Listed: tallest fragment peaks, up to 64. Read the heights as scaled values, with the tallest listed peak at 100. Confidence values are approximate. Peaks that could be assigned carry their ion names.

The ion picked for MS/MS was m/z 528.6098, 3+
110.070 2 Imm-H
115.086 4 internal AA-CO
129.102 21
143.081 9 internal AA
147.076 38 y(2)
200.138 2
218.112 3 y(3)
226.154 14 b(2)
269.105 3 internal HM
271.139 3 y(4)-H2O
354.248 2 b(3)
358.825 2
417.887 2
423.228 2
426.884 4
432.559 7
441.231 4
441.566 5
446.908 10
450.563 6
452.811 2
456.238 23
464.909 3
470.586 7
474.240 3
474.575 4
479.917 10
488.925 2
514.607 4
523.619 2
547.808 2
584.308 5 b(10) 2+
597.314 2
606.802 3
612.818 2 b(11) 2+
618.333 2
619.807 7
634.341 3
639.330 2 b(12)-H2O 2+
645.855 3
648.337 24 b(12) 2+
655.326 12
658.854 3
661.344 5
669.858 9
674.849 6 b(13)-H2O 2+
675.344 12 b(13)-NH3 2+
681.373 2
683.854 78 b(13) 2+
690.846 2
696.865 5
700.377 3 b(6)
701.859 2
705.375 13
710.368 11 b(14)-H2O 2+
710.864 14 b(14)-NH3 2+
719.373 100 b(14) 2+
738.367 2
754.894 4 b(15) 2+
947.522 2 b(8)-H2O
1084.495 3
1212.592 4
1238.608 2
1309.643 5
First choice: KPKTNMKHMAGAAAAG (99%)
PTMs: none
Chemical formula: C66H114N22O19S2
Explained intensity: 62%
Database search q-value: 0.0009
Taxon: Homo sapiens
Precursor neutral mass: 1582.808 Da
Residues whose order the peaks leave open: K1-P2, T4-M6, K7-A10

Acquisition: Organism: Homo sapiens. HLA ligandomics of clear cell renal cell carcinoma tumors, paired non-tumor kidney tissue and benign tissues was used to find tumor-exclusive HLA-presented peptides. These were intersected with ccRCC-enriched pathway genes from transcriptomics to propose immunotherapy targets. Experimental condition: material: tumor tissue; clinical group: clear cell renal cell carcinoma; extract: HLA class II peptides (Tü39 and L243 immunoprecipitation). Digestion: none; peptides measured without protease treatment. MS instrument: LTQ Orbitrap | fragmentation: HCD.